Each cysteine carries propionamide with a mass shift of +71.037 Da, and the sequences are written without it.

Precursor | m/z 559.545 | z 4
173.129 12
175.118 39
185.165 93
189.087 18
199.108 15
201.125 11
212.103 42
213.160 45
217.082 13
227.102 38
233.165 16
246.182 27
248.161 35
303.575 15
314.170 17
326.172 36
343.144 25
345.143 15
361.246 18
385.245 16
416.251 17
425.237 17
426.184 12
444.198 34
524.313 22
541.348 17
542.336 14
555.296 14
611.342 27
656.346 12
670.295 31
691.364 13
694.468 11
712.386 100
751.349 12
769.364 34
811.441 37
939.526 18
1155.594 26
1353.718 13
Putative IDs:
#1 LVPNMTPEVVSEQVTSYLTK (99%)
PTMs: none; Formula: C99H163N23O33S; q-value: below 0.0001; Protein match: Cytosolic non-specific dipeptidase (CNDP2, Q3ZC84); Position in protein: 344-363; Taxon: Bos taurus; Stretches of unproven order: L1-V2, P3-M5, P7-E8, S11-E12, Q13-V14, T19-K20
Annotated peaks:
173.129 12 internal-VT-CO
175.118 39 ?
185.165 93 a2
189.087 18 internal-TS
199.108 15 internal-TP
201.125 11 internal-VT
212.103 42 internal-PN
213.160 45 b2
217.082 13 internal-SE
227.102 38 internal-PE
233.165 16 ?
246.182 27 ?
248.161 35 y2
303.575 15 ?
314.170 17 ?
326.172 36 internal-PEV
343.144 25 internal-PNM
345.143 15 internal-SEQ
361.246 18 y3
385.245 16 ?
416.251 17 ?
425.237 17 ?
426.184 12 ?
444.198 34 ?
524.313 22 y4
541.348 17 ?
542.336 14 ?
555.296 14 b5
611.342 27 y5
656.346 12 b6
670.295 31 ?
691.364 13 ?
694.468 11 ?
712.386 100 y6
751.349 12 ?
769.364 34 ?
811.441 37 ?
939.526 18 y8
1155.594 26 y10
1353.718 13 y12

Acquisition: Sample origin: Bos taurus. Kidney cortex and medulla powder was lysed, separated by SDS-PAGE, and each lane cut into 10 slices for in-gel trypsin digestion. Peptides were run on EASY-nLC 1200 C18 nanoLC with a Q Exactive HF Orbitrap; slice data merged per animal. Sample details: strain: German Holstein; material: kidney cortex and medulla; medium: total mixed ration, 15% crude protein. Peptides were generated by digestion with trypsin. Source instrument: Q Exactive HF.